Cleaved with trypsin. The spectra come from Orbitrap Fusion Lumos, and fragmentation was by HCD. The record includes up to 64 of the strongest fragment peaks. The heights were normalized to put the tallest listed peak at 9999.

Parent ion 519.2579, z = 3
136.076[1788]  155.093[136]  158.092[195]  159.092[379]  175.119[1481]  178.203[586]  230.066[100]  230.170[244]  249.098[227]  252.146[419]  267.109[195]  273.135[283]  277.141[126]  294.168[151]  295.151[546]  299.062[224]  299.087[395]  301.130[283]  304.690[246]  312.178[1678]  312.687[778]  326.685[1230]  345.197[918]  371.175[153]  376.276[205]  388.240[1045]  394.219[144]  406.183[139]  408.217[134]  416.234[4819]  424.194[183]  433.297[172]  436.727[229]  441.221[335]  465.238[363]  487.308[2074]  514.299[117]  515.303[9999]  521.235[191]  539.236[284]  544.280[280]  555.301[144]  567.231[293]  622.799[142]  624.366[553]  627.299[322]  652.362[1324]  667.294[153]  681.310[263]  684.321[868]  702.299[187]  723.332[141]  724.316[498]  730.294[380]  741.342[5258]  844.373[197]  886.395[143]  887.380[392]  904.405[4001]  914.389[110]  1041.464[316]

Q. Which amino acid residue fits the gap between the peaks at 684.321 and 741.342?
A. Between the peaks lies a gap of 57.021, matching glycine (G), for which the residue mass is 57.021.

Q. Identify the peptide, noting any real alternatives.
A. (+229.16)-DAVHYGGWEHR (confidence 0.99)

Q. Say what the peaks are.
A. 515.303 [b3], 741.342 [y6], 416.234 [b2], 904.405 [y7], 487.308 [a3], 136.076 [imm. Y], 312.178 [y2], 175.119 [y1], 652.362 [b4], 326.685 [b4++], 388.240 [a2], 345.197 [b1], 684.321 [y5], 624.366 [a4], 295.151 [y2-NH3], 724.316 [y6-NH3], 887.380 [y7-NH3], 159.092 [imm. W], 465.238 [b7++], 441.221 [y3], 627.299 [y4], 1041.464 [y8], 301.130 [HY internal], 273.135 [HY-CO internal], 230.170 [whole tag], 436.727 [b6++], 249.098 [EH-H2O internal], 158.092 [y1-NH3], 267.109 [EH internal], 521.235 [y8++], 424.194 [y3-NH3], 667.294 [y5-NH3], 371.175 [y6++], 294.168 [y2-H2O], 886.395 [y7-H2O], 622.799 [b9++], 723.332 [y6-H2O], 408.217 [b5++]

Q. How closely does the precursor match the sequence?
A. The error is -0.8 ppm, given a calculated m/z of 519.2583.